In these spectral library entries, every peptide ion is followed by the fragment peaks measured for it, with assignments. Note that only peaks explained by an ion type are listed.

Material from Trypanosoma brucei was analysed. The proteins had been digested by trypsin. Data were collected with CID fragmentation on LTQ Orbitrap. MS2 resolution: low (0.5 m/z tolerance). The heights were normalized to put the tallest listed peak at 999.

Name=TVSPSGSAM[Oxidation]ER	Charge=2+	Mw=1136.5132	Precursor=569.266
173.2=31 = a2
201.1=50 = b2
288.2=61 = b3
377.3=25 = y7^2
425.8=271 = y8^2
460.4=189 = y9-H2O^2
469.4=999 = y9^2
522.3=22 = y4
560.1=178 = parent-H2O^2
666.5=35 = y6
850.4=313 = y8
851.4=67 = y8 M+1
937.4=238 = y9
938.6=53 = y9 M+1
//
Confidence in the match: 99%

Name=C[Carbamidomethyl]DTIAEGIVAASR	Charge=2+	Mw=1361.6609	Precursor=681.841
262.2=96 = y2
276.1=183 = b2
333.2=185 = y3
359.2=158 = b3-H2O
377.2=156 = b3
404.2=540 = y4
472.0=297 = b4-H2O
490.1=208 = b4
503.3=577 = y5
543.3=105 = b5-H2O
747.3=88 = b7
802.4=548 = y8
842.4=230 = b8-H2O
860.2=219 = b8
873.5=999 = y9
874.6=194 = y9 M+1
941.4=95 = b9-H2O
959.4=198 = b9
986.6=196 = y10
1030.4=203 = b10
1087.5=185 = y11
1101.4=139 = b11
1102.5=99 = b11 M+1
//
Confidence in the match: 99%

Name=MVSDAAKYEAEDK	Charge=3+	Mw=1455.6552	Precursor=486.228
203.1=73 = a2
231.1=37 = b2
462.2=21 = y4
477.2=34 = y8^2
512.9=47 = y9^2
614.0=999 = y11^2
654.4=30 = y12-H2O^2
663.5=348 = y12^2
//
Confidence in the match: 99%